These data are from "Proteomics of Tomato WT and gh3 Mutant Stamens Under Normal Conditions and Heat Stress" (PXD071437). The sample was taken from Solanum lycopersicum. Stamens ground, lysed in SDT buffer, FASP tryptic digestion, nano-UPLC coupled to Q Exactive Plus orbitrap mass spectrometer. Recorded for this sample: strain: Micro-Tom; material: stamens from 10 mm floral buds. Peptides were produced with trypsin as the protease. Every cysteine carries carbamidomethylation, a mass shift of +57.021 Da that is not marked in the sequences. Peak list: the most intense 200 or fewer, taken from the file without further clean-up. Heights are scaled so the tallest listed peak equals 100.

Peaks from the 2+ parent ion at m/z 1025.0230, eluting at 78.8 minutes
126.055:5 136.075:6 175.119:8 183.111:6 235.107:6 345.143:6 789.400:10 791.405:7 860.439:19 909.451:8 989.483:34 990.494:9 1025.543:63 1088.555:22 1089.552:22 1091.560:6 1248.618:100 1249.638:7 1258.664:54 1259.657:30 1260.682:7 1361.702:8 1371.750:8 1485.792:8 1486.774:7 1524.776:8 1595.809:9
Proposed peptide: AYVTENLGLVEAGCVNLAR (confident)
Molecular formula: C88H145N25O29S
Intensity explained: 51%
Protein match: Formate--tetrahydrofolate ligase (LOC101265950, A0A3Q7E824)
Organism: Solanum lycopersicum
Order not shown by the fragments: A1-Y2, V3-E5, G8-L9, G13-A18
Fragment matches: y12 1258.664 | y9 989.483 | y12 isotope 1259.657 | y10 1088.555 | y10 isotope 1089.552 | y8 860.439 | y7 789.400 | y9 isotope 990.494 | y1 175.119 | y14 1485.792 | y13 1371.750 | b7 791.405 | imm(Y) 136.075 | b2 235.107 | int(TEN) 345.143
Likely co-fragmented peptide: DGPGEAYLPEIYNNTELR [z=2] - y10 1248.618 | y11 1361.702 | y12 1524.776 | y13 1595.809